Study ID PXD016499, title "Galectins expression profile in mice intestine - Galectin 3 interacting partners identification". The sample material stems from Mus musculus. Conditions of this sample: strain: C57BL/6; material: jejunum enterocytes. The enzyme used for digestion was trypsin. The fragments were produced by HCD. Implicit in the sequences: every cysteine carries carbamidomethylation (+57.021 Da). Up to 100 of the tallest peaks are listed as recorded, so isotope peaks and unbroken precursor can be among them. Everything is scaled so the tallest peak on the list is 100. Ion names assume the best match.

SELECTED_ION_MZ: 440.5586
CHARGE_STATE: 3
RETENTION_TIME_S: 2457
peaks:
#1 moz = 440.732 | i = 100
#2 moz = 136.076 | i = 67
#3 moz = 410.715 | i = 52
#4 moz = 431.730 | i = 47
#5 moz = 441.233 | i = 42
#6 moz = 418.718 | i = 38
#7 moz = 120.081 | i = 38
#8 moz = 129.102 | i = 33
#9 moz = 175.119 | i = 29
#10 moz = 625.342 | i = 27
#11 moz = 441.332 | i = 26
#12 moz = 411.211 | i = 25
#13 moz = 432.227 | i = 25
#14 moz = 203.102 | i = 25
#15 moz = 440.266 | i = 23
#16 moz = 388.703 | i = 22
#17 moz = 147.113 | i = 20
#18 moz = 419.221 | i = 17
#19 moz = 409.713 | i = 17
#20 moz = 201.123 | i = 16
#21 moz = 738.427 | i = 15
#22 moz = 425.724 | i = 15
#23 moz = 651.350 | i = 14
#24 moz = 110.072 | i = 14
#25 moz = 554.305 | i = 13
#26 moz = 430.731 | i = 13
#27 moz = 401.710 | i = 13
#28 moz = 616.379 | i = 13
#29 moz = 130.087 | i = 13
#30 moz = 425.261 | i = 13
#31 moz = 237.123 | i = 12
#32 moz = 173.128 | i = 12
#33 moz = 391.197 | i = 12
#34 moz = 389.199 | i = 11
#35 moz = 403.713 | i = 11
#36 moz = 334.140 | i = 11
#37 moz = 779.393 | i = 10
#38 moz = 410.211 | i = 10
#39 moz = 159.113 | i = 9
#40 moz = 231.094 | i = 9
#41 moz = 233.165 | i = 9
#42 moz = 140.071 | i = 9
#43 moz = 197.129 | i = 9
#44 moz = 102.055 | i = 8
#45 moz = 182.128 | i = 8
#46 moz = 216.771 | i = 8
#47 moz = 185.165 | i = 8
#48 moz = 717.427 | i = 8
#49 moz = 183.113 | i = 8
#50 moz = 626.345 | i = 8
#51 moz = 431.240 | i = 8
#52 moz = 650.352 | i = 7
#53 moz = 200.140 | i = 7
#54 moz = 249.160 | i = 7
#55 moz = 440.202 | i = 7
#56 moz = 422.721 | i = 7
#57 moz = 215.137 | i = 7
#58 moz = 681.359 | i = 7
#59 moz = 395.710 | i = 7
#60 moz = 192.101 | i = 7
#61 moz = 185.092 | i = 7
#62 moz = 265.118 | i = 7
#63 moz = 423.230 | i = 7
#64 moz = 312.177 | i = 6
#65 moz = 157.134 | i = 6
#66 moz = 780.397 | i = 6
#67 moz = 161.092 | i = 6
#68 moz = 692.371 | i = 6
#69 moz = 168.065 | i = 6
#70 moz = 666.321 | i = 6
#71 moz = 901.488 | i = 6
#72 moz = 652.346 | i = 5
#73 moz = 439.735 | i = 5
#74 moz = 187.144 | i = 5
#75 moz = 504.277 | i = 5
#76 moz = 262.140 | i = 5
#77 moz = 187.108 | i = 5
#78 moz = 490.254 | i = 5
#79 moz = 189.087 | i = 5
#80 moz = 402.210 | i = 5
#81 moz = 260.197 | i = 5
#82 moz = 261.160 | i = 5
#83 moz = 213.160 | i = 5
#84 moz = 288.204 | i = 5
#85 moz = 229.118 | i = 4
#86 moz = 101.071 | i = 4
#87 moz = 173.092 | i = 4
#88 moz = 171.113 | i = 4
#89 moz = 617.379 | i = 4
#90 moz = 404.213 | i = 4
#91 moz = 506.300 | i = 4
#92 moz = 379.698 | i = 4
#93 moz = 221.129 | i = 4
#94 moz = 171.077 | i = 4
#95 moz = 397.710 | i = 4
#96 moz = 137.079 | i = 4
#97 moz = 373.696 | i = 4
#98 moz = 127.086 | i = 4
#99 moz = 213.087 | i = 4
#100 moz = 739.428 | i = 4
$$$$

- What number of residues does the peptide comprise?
  It has 11 residues.

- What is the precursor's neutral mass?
  1318.654 Da, obtained as 3 × (m/z − 1.00728).

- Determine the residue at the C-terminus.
  R, that is, arginine.

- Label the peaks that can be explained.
  y1+ 175.119, y2+ 312.177, y3+ 425.261, y4+ 554.305, y5+ 625.342, y6+ 738.427, y7+ 901.488, b2+ 231.094, b2-H2O+ 213.087, a2+ 203.102, Imm-E 102.055, Imm-H 110.072, Imm-Y 136.076, Imm-Y isotope 137.079, y5+ isotope 626.345, y6+ isotope 739.428

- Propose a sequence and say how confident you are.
  TESTYLAEIHR
Est. probability: 99%
Alternatives: none in contention